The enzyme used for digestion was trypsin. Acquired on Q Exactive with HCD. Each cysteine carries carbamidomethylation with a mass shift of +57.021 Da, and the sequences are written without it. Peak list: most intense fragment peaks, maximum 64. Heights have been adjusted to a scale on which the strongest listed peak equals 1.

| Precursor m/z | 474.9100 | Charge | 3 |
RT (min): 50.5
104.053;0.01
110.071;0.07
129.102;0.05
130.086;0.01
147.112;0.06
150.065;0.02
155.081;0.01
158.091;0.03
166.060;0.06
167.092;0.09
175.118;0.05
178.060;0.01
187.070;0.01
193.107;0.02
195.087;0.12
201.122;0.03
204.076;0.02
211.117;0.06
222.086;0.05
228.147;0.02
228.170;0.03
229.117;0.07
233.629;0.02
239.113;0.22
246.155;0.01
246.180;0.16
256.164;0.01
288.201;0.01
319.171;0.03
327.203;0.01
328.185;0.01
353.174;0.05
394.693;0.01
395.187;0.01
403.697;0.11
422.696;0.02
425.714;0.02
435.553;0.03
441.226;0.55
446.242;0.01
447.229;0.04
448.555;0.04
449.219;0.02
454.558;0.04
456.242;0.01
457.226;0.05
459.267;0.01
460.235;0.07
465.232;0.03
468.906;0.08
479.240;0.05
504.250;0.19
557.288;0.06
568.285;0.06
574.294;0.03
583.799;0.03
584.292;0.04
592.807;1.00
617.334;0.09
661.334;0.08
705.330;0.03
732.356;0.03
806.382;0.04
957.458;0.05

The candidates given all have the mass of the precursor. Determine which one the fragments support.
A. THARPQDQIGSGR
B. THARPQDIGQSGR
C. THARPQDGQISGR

Pick B, THARPQDIGQSGR. The counts of b and y ions that match are 13 for A, 15 for B and 13 for C.

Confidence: 99%
Identified fragments:
m/z 110.071: imm(H)
m/z 158.091: y1-NH3+
m/z 175.118: y1+
m/z 201.122: DI-CO internal
m/z 211.117: a2+
m/z 229.117: DI internal
m/z 233.629: b4++
m/z 239.113: b2+
m/z 319.171: y3+
m/z 394.693: b7-H2O++
m/z 395.187: b7-NH3++
m/z 403.697: b7++
m/z 441.226: y12+++
m/z 447.229: y4+
m/z 449.219: b4-NH3+
m/z 460.235: b8++
m/z 468.906: p-H2O+++
m/z 479.240: y9++
m/z 504.250: y5+
m/z 557.288: y10++
m/z 583.799: y11-H2O++
m/z 584.292: y11-NH3++
m/z 592.807: y11++
m/z 617.334: y6+
m/z 661.334: y12++
m/z 732.356: y7+
m/z 806.382: b7+